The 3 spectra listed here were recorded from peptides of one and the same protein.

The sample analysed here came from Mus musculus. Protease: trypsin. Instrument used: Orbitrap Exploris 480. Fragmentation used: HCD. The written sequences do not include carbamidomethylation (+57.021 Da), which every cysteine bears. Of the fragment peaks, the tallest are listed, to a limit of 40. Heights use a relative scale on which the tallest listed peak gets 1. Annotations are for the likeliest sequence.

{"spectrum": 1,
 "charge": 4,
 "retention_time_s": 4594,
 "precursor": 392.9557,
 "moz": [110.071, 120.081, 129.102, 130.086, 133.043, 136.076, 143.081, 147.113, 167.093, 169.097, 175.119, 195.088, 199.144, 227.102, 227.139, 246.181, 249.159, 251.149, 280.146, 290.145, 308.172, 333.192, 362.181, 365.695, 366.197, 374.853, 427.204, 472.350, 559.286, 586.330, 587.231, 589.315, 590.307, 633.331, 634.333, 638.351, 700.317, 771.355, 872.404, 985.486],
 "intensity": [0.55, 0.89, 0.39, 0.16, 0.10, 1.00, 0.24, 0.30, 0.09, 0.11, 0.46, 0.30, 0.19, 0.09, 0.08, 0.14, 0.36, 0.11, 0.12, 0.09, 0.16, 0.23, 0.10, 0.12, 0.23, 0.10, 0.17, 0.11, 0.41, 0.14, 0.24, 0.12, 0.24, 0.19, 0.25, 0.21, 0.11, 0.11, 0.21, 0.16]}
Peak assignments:
y1 +R	175.119
y2 +D	290.145
y3 +H	427.204
y4 +C	587.231
y5 +L	700.317
y6 +A	771.355
y7 +T	872.404
y8 +L	985.486
y9+++ +H	374.853
a2	249.159
int(IGH)	308.172
imm(H)	110.071
imm(C(cam))	133.043
imm(Y)	136.076
Proposed peptides:
1. LYIGHLTALCHDR (prob. 0.99)

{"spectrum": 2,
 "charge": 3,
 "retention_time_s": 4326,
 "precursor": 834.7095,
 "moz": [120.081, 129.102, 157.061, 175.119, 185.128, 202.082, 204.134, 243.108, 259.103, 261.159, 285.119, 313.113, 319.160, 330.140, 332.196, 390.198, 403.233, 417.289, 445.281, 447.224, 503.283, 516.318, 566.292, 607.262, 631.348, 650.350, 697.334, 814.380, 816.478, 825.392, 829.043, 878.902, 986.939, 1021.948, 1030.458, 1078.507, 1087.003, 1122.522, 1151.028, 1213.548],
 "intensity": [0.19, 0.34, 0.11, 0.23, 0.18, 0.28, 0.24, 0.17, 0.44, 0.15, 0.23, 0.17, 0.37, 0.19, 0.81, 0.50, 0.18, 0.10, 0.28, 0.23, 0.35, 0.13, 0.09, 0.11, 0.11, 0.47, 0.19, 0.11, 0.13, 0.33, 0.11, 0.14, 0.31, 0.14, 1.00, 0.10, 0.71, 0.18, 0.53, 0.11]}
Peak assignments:
y1 +R	175.119
y4 +EVY	566.292
y5 +M	697.334
y6 +Q	825.392
y12++	814.380
y13++ +E	878.902
y15++ +SE	986.939
y16++ +S	1030.458
y17++ +L	1087.003
y18++ +A	1122.522
y19++ +G	1151.028
b2 +SN	202.082
b3 +G	259.103
b4 +A	330.140
y16-NH3++	1021.948
b4-NH3	313.113
p-NH3+++	829.043
int(AL)	185.128
int(NGA)	243.108
Proposed peptides:
1. SNGALSSEEREEEMKQMEVYR (prob. 0.99)

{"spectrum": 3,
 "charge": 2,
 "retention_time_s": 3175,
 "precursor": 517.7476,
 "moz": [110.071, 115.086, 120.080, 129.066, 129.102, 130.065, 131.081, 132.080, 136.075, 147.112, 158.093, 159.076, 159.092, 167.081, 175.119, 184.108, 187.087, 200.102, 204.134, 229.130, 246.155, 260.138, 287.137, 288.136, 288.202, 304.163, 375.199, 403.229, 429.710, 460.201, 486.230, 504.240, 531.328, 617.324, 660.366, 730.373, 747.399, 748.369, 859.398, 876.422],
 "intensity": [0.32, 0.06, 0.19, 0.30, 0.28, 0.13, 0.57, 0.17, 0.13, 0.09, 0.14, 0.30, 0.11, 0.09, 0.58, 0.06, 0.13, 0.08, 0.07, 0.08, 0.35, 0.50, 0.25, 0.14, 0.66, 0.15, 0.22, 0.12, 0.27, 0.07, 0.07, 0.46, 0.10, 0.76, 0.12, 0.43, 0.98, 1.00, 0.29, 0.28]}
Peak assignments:
y1 +R	175.119
y2 +A	246.155
y3 +E	375.199
y4 +E	504.240
y5 +L	617.324
y6 +M	748.369
y7 +Q	876.422
b2 +SA	159.076
b3 +Q	287.137
y1-NH3	158.093
y2-NH3	229.130
y4-H2O	486.230
y7-NH3	859.398
y7-H2O++	429.710
a2	131.081
int(AQ)	200.102
Proposed peptides:
1. SAQMLEEAR (prob. 0.99)

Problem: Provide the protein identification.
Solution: ELKS/Rab6-interacting/CAST family member 1 (Erc1, Q99MI1).

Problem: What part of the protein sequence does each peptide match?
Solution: SNGALSSEEREEEMKQMEVYR (410-430), SAQMLEEAR (811-819), LYIGHLTALCHDR (1029-1041).

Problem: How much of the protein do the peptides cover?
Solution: Coverage 4% (43/1120 residues).